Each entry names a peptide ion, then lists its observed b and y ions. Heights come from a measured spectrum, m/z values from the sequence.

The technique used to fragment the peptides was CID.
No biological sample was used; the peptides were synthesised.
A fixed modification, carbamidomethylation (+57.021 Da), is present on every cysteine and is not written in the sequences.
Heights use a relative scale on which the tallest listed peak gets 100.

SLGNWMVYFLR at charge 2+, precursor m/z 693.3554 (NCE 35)
201.123 [2] (b2)
258.145 [1] (b3)
288.203 [4] (y2)
349.205 [1] (y5++)
372.188 [5] (b4)
435.271 [15] (y3)
507.765 [5] (y7++)
558.267 [100] (b5)
564.787 [7] (y8++)
593.297 [14] (y9++)
598.335 [53] (y4)
689.308 [1] (b6)
697.403 [7] (y5)
788.376 [8] (b7)
828.444 [30] (y6)
951.439 [4] (b8)
1014.523 [9] (y7)
1098.508 [3] (b9)
1128.566 [3] (y8)
1185.587 [16] (y9)
1211.592 [6] (b10)

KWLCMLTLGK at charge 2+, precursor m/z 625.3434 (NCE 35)
204.134 [10] (y2)
266.179 [1] (y5++)
315.182 [6] (b2)
317.218 [10] (y3)
360.172 [1] (b5++)
418.266 [16] (y4)
428.266 [8] (b3)
467.238 [1] (b7++)
468.256 [1] (y8++)
523.780 [2] (b8++)
531.350 [11] (y5)
552.291 [1] (b9++)
561.296 [12] (y9++)
588.296 [5] (b4)
662.391 [13] (y6)
719.337 [4] (b5)
822.421 [44] (y7)
832.421 [10] (b6)
933.469 [11] (b7)
935.505 [76] (y8)
1046.553 [18] (b8)
1103.574 [12] (b9)
1121.585 [100] (y9)

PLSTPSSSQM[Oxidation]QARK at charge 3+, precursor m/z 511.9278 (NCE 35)
147.113 [1] (y1)
152.111 [1] (y2++)
211.144 [7] (b2)
251.658 [1] (y4++)
298.176 [2] (b3)
303.214 [1] (y2)
325.176 [1] (y5++)
374.251 [1] (y3)
389.205 [1] (y6++)
399.224 [2] (b4)
432.721 [1] (y7++)
476.237 [1] (y8++)
496.277 [1] (b5)
502.310 [2] (y4)
519.753 [1] (y9++)
568.280 [14] (y10++)
583.309 [1] (b6)
618.804 [5] (y11++)
649.345 [1] (y5)
662.320 [100] (y12++)
670.341 [1] (b7)
694.335 [1] (b13++)
718.862 [19] (y13++)
757.373 [1] (b8)
777.404 [1] (y6)
864.436 [1] (y7)
885.431 [1] (b9)
951.468 [1] (y8)
1032.467 [1] (b10)
1038.500 [1] (y9)
1135.552 [1] (y10)
1160.525 [1] (b11)

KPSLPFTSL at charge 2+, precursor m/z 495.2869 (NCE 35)
219.134 [30] (y2)
226.155 [7] (b2)
262.166 [1] (b5++)
313.187 [1] (b3)
320.182 [12] (y3)
386.224 [7] (b7++)
426.271 [67] (b4)
429.740 [78] (b8++)
467.250 [100] (y4)
523.324 [2] (b5)
564.303 [60] (y5)
670.392 [22] (b6)
677.387 [6] (y6)
764.419 [2] (y7)
771.440 [49] (b7)
858.472 [40] (b8)
861.472 [1] (y8)

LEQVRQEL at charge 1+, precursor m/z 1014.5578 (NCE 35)
371.193 [10] (b3)
389.203 [1] (y3)
470.261 [6] (b4)
545.304 [5] (y4)
626.362 [35] (b5)
644.373 [6] (y5)
754.421 [23] (b6)
772.431 [71] (y6)
883.463 [62] (b7)
901.474 [100] (y7)

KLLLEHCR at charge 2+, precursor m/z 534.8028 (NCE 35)
175.119 [19] (y1)
242.186 [11] (b2)
299.202 [1] (b5++)
301.129 [3] (y4++)
335.150 [17] (y2)
355.270 [35] (b3)
357.671 [8] (y5++)
414.213 [23] (y6++)
468.354 [38] (b4)
470.755 [61] (y7++)
472.209 [59] (y3)
597.397 [23] (b5)
601.251 [70] (y4)
714.335 [76] (y5)
734.456 [13] (b6)
827.419 [100] (y6)
894.487 [9] (b7)
940.503 [42] (y7)

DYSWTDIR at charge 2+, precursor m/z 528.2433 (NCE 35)
175.119 [2] (y1)
279.098 [32] (b2)
288.203 [18] (y2)
345.682 [1] (y5++)
366.130 [17] (b3)
389.198 [5] (y6++)
403.230 [11] (y3)
470.730 [2] (y7++)
504.278 [37] (y4)
552.209 [5] (b4)
653.257 [5] (b5)
690.357 [35] (y5)
768.284 [7] (b6)
777.389 [100] (y6)
881.368 [3] (b7)
940.452 [1] (y7)

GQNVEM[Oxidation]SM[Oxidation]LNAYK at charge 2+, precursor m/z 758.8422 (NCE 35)
300.130 [9] (b3)
310.176 [16] (y2)
378.191 [1] (y6++)
381.213 [16] (y3)
399.199 [17] (b4)
421.707 [1] (y7++)
495.225 [25] (y8++)
495.256 [25] (y4)
528.241 [6] (b5)
559.746 [3] (y9++)
608.340 [16] (y5)
609.281 [7] (y10++)
666.302 [41] (y11++)
675.277 [9] (b6)
730.331 [2] (y12++)
762.309 [1] (b7)
842.408 [31] (y7)
909.344 [7] (b8)
989.443 [35] (y8)
1022.428 [14] (b9)
1118.486 [100] (y9)
1136.471 [11] (b10)
1207.508 [16] (b11)
1217.554 [18] (y10)
1331.597 [13] (y11)
1370.572 [14] (b12)

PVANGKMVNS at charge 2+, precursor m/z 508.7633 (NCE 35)
197.128 [26] (b2)
220.093 [9] (y2)
268.166 [12] (b3)
284.166 [1] (b6++)
289.652 [1] (y5++)
318.163 [1] (y6++)
319.161 [2] (y3)
349.686 [1] (b7++)
382.208 [9] (b4)
399.221 [5] (b8++)
439.230 [7] (b5)
450.202 [7] (y4)
456.242 [21] (b9++)
460.237 [4] (y9++)
567.325 [6] (b6)
578.297 [3] (y5)
635.318 [13] (y6)
698.365 [6] (b7)
749.361 [21] (y7)
797.434 [29] (b8)
820.398 [100] (y8)
911.477 [3] (b9)
919.467 [8] (y9)

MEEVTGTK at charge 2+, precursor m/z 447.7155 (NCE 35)
147.113 [2] (y1)
248.160 [1] (y2)
253.153 [1] (y5++)
261.090 [31] (b2)
305.182 [6] (y3)
317.674 [1] (y6++)
382.195 [1] (y7++)
390.133 [9] (b3)
406.230 [14] (y4)
489.201 [5] (b4)
505.298 [15] (y5)
590.249 [2] (b5)
634.341 [100] (y6)
647.271 [1] (b6)
748.318 [2] (b7)
763.383 [45] (y7)

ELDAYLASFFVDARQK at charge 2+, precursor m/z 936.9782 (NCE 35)
275.171 [1] (y2)
358.161 [4] (b3)
429.198 [3] (b4)
431.272 [6] (y3)
502.310 [66] (y4)
549.291 [2] (y9++)
584.809 [2] (y10++)
592.261 [13] (b5)
617.337 [34] (y5)
641.351 [7] (y11++)
705.345 [12] (b6)
716.405 [20] (y6)
722.883 [7] (y12++)
758.401 [100] (y13++)
776.383 [12] (b7)
799.896 [1] (b14++)
815.915 [28] (y14++)
863.415 [66] (b8)
863.473 [66] (y7)
872.457 [19] (y15++)
1010.483 [47] (b9)
1010.542 [47] (y8)
1097.574 [88] (y9)
1157.551 [11] (b10)
1168.611 [86] (y10)
1256.620 [5] (b11)
1281.695 [47] (y11)
1371.647 [11] (b12)
1442.684 [1] (b13)
1444.758 [11] (y12)
1515.795 [4] (y13)
1598.785 [7] (b14)
1630.822 [7] (y14)
1726.844 [4] (b15)
1743.906 [1] (y15)